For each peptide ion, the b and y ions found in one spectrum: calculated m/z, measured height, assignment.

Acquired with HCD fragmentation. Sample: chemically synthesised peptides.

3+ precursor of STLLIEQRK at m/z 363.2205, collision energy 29
786.483 | 32% [y6]
673.399 | 100% [y5]
657.382 | 2% [b6]
560.315 | 95% [y4]
500.811 | 2% [y8 2+]
471.274 | 18% [b8 2+]
450.287 | 13% [y7 2+]
431.272 | 42% [y3]
393.745 | 39% [y6 2+]
337.203 | 31% [y5 2+]
303.214 | 4% [y2]
280.661 | 5% [y4 2+]
216.140 | 3% [y3 2+]
189.087 | 22% [b2]
147.113 | 7% [y1]

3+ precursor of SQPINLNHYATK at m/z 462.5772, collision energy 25
1073.574 | 1% [y9]
960.490 | 10% [y8]
846.447 | 2% [y7]
733.363 | 3% [y6]
619.320 | 2% [y5]
585.817 | 100% [y10 2+]
537.291 | 4% [y9 2+]
482.261 | 2% [y4]
480.749 | 6% [y8 2+]
319.198 | 1% [y3]
248.160 | 2% [y2]
216.098 | 24% [b2]
147.113 | 2% [y1]

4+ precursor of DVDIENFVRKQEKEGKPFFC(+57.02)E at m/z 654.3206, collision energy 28
1086.531 | 3% [y17 2+]
1022.009 | 2% [y16 2+]
964.988 | 1% [y15 2+]
891.454 | 1% [y14 2+]
800.727 | 100% [y19 3+]
762.384 | 17% [y18 3+]
724.690 | 12% [y17 3+]
699.281 | 2% [y5]
681.675 | 3% [y16 3+]
330.130 | 6% [b3]
308.091 | 4% [y2]
215.103 | 12% [b2]
148.060 | 1% [y1]